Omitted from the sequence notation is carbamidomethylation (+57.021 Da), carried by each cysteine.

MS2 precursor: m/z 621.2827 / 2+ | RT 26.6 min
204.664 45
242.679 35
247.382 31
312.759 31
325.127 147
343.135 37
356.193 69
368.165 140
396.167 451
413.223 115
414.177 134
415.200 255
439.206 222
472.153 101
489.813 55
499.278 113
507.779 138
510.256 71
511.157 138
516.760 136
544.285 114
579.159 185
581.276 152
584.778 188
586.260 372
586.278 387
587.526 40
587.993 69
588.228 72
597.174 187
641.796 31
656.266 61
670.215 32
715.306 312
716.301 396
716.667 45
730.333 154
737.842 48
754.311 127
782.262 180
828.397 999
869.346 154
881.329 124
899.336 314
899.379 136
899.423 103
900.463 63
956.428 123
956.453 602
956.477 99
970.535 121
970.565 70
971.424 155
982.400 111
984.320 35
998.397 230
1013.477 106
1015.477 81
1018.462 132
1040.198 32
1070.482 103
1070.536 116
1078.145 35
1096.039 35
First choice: GGGGGGALEY[Phospho]VPK (99%)
Chemical formula: C51H81N14O20P; Precursor mass error: +1.6 ppm; Bonds covered: 9 of 12; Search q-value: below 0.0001; Neutral mass: 1240.551 Da
What each peak is:
  325.13 b6-H2O+
  343.14 b6+
  396.17 b7-H2O+
  414.18 b7+
  586.26 y4+
  715.31 y5+
  828.40 y6+
  881.33 b10-H2O+
  899.34 b10+
  899.42 y7+
  956.45 y8+
  998.40 b11+
  1013.48 y9+
  1070.48 y10+

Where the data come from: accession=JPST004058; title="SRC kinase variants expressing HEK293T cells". Species sampled: Homo sapiens. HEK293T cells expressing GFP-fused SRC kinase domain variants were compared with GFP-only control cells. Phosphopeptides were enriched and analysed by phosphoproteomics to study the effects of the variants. Recorded for this sample: strain: HEK293T; material: cell lysate; extract: TiO2 phosphopeptide enrichment. For digestion, trypsin was used.